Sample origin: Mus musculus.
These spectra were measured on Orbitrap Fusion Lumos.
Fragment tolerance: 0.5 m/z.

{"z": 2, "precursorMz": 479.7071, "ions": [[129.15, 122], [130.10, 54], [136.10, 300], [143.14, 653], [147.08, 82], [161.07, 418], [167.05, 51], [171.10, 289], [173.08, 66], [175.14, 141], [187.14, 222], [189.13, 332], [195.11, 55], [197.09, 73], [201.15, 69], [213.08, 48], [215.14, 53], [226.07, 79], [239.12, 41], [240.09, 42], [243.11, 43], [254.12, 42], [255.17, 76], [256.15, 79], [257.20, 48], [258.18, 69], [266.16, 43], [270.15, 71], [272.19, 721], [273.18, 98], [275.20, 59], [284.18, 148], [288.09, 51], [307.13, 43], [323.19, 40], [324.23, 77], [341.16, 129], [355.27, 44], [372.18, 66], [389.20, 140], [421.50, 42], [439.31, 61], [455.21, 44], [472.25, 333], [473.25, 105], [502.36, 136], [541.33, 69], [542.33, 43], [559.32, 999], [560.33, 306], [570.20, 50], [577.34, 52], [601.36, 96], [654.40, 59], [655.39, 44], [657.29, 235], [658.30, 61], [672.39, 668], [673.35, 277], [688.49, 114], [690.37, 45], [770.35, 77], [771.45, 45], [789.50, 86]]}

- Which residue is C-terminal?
  Arginine, R.

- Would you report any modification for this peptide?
  Yes, phosphorylation on S6.

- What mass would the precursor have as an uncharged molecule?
  The calculation (m/z − 1.00728) × 2 returns 957.400 Da.

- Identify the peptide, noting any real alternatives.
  {"STLSMS(ph)PR": "99%"}

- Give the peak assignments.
  161.07 → a2
171.10 → b2-H2O
175.14 → y1
189.13 → b2
255.17 → y2-NH3
272.19 → y2
284.18 → b3-H2O
341.16 → y3-H3PO4
389.20 → b4
439.31 → y3
472.25 → y4-H3PO4
473.25 → y4-H3PO4 isotope
559.32 → y5-H3PO4
560.33 → y5-H3PO4 isotope
570.20 → y4
657.29 → y5
658.30 → y5 isotope
672.39 → y6-H3PO4
673.35 → y6-H3PO4 isotope
770.35 → y6
771.45 → y6 isotope

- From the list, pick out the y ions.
  y1, y2, y3, y4, y5 and y6.

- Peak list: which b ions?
  b2 and b4.